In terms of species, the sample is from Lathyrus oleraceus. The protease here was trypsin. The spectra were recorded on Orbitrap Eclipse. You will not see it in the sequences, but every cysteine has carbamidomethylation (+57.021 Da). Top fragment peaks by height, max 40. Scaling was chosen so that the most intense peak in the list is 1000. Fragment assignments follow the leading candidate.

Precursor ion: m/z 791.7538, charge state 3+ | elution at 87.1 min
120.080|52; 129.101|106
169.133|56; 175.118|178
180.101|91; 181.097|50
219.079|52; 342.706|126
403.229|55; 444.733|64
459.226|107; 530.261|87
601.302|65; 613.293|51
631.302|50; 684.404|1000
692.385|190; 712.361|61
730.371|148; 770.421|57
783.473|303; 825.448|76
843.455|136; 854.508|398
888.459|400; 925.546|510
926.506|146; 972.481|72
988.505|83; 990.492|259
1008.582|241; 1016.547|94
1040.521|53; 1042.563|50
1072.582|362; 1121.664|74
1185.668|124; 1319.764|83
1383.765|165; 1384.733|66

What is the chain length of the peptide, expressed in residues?
23 residues.

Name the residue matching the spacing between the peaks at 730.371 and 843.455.
They sit 113.084 apart, and that matches leucine or isoleucine (L/I) (residue mass 113.084).

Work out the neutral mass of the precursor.
2372.240 Da, found by subtracting 1.00728 from the m/z and multiplying the difference by 3.

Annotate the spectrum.
y(1) (175.118), y(3) (403.229), y(6) (684.404), y(6)²⁺ (342.706), y(7) (783.473), y(8) (854.508), y(9) (925.546), y(10) (1072.582), y(11) (1185.668), y(13) (1383.765), y(13)²⁺ (692.385), b(6) (530.261), b(7) (631.302), b(8) (730.371), b(9) (843.455), b(10) (990.492), b(21)²⁺ (1042.563), y(10)-CH4SO (1008.582), y(11)-CH4SO (1121.664), y(13)-CH4SO (1319.764), b(7)-H2O (613.293), b(8)-H2O (712.361), b(9)-H2O (825.448), b(10)-H2O (972.481), prec-CH4SO³⁺ (770.421), int(M[Oxidation]A) (219.079), int(LM[Oxidation]PT) (459.226), int(PTLM[Oxidation]AA) (601.302)

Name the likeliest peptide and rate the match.
  GTKGDATVLM[Oxidation]PTLM[Oxidation]AAVPAILDR (99%)